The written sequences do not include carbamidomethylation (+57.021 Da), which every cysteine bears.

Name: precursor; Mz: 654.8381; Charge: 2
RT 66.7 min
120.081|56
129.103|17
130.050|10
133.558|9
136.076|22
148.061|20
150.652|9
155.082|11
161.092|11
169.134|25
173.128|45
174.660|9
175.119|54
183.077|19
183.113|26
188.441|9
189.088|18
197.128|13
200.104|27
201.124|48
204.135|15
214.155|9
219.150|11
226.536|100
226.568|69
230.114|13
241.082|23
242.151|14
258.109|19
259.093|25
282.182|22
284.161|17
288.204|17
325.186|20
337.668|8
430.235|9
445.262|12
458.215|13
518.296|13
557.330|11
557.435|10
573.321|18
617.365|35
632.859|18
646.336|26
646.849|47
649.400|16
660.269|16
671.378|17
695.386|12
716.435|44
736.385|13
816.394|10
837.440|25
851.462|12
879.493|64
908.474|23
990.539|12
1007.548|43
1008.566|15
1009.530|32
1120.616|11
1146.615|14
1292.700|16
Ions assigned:
* 120.081 = imm(F)
* 175.119 = y1
* 288.204 = y2
* 660.269 = b5
* 649.400 = y5
* 458.215 = b3
* 851.462 = y7
Plausible peptides:
- RWDSDFLTLR [0.90]
Modifications: none; Formula: C59H89N17O17; Monoisotopic mass: 1307.6622 Da; Explained intensity: 13%; Backbone bonds with an ion: 4 of 9; Precursor neutral mass: 1307.662 Da

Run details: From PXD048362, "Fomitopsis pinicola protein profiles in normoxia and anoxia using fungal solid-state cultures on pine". Sample organism: Fomitopsis pinicola. Digestion of the proteins employed trypsin. MS used: Orbitrap Exploris 480.